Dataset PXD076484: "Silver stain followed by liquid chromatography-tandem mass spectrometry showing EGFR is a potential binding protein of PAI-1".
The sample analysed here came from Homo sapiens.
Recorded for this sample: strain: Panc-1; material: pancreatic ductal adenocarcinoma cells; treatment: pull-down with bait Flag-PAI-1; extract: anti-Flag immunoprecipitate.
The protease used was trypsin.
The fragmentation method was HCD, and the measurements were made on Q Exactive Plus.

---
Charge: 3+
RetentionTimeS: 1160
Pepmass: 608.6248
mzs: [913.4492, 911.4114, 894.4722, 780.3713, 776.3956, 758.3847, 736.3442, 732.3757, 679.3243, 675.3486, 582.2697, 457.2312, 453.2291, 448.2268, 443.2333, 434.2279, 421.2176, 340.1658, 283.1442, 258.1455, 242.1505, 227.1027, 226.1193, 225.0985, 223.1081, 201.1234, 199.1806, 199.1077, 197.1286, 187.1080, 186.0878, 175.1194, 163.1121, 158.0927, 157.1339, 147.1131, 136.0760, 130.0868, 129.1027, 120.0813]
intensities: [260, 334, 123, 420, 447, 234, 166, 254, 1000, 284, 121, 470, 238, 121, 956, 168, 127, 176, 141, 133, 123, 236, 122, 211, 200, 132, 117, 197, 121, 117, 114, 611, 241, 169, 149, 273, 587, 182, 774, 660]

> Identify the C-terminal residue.
Arginine (R)

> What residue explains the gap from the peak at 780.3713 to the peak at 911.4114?
A difference of 131.0401 is observed; it matches methionine (M), residue mass 131.0405.

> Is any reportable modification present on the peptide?
No modifications to list.

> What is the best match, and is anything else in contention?
FERLETHMTPEMFR
Match probability: 99%

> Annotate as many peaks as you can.
175.12 y1; 453.23 y3; 582.27 y4; 679.32 y5; 340.17 y5^2+; 780.37 y6; 911.41 y7; 675.35 b5; 776.40 b6; 913.45 b7; 457.23 b7^2+; 158.09 y1-NH3; 758.38 b6-H2O; 448.23 b7-H2O^2+; 199.11 int TP; 227.10 int PE; 120.08 imm F

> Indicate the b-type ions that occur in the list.
b5, b6 and b7.